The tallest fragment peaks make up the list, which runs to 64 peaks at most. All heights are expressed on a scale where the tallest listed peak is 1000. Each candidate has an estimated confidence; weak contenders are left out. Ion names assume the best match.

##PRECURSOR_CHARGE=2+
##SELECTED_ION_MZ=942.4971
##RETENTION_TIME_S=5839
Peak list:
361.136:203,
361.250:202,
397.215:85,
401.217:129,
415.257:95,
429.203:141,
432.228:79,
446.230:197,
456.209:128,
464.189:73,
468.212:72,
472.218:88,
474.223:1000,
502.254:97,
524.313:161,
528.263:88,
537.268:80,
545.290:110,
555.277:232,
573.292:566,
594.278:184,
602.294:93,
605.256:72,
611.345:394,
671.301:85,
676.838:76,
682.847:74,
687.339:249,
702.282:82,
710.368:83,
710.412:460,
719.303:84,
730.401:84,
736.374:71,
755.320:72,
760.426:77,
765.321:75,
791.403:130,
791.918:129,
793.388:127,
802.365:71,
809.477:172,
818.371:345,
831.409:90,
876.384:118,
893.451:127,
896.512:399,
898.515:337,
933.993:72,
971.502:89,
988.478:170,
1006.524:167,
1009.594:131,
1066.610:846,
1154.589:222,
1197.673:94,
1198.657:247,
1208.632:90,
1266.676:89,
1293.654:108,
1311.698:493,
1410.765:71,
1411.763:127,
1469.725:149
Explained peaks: {"y3+ +TLK": 361.250, "y4+ +Y": 524.313, "y5+ +S": 611.345, "y6+ +V": 710.412, "y7+ +V": 809.477, "y8+ +S": 896.512, "y9+ +I": 1009.594, "y10+ +G": 1066.610, "y11+ +M": 1197.673, "y12+ +N": 1311.698, "y13+ +V": 1410.765, "b4+": 361.136, "b5+ +L": 474.223, "b6+ +V": 573.292, "b7+ +N": 687.339, "b8+ +M": 818.371, "b10+ +GI": 988.478, "b5-H2O+": 456.209, "b6-H2O+": 555.277, "p-NH3++": 933.993}
Hits:
* ASSDLVNMGISVVSYTLK 0.99
Precursor error: +4.6 ppm; Share of listed intensity explained: 56%; Bond coverage: 12 of 17; Precursor neutral mass: 1882.980 Da; Termini: one end was not made by the enzyme; Residues whose order the peaks leave open: A1-D4, T16-K18

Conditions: The sample was taken from Homo sapiens. Sample details: material: cerebral cortex; clinical group: Alzheimer disease; extract: sarkosyl-insoluble fraction. Proteolysis was carried out with trypsin. Instrument of acquisition: timsTOF Pro.